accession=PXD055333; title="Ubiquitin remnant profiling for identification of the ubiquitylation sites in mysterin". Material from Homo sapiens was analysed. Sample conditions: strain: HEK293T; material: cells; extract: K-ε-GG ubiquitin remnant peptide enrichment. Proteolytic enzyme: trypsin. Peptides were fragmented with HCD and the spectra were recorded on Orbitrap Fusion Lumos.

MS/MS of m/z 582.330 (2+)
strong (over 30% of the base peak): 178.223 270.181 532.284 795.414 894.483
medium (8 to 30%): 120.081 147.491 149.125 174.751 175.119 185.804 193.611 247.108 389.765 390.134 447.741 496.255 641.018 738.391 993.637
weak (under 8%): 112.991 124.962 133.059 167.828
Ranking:
* VGIVGK[GG]YGTR: 99%
Mods: a diglycine remnant of ubiquitin on K6 | Elemental formula: C51H86N16O15 | Calculated mass: 1162.6459 Da | Share of listed intensity explained: 50% | Protein match: Large ribosomal subunit protein eL43 (RPL37A, P61513) | Protein positions: 8-17
Peak labels: y1 = 175.119, y4 = 496.255, y5 = 738.391, y6 = 795.414, y7 = 894.483, y7 2+ = 447.741, b3 = 270.181